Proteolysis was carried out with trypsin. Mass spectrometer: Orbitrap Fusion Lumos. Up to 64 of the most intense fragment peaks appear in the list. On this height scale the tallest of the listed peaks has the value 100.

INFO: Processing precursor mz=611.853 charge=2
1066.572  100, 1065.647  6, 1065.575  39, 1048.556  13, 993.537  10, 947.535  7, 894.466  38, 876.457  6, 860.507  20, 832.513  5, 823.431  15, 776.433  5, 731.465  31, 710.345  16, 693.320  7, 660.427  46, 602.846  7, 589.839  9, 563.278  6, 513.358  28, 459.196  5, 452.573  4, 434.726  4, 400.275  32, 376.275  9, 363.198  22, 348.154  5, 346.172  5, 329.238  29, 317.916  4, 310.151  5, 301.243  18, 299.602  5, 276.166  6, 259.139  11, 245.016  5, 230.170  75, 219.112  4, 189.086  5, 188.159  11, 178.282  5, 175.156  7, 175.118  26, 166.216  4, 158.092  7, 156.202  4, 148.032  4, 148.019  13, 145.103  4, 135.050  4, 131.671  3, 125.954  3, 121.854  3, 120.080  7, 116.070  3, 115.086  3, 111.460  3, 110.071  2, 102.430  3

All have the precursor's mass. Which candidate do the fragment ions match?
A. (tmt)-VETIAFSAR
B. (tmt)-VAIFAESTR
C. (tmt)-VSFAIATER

Chosen: B ((tmt)-VAIFAESTR). The counts of b and y ions that match are 3 for A, 14 for B and 3 for C.

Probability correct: 0.99
Fragment annotation: 175.118 y(1), 276.166 y(2), 363.198 y(3), 563.278 y(5), 710.345 y(6), 823.431 y(7), 894.466 y(8), 329.238 b(1), 400.275 b(2), 513.358 b(3), 660.427 b(4), 731.465 b(5), 860.507 b(6), 947.535 b(7), 158.092 y(1)-17, 259.139 y(2)-17, 346.172 y(3)-17, 693.320 y(6)-17, 876.457 y(8)-18, 301.243 a(1), 832.513 a(6), 602.846 p-18^2+, 189.086 int. ST, 219.112 int. FA, 348.154 int. FAE, 120.080 F immonium, 230.170 whole tag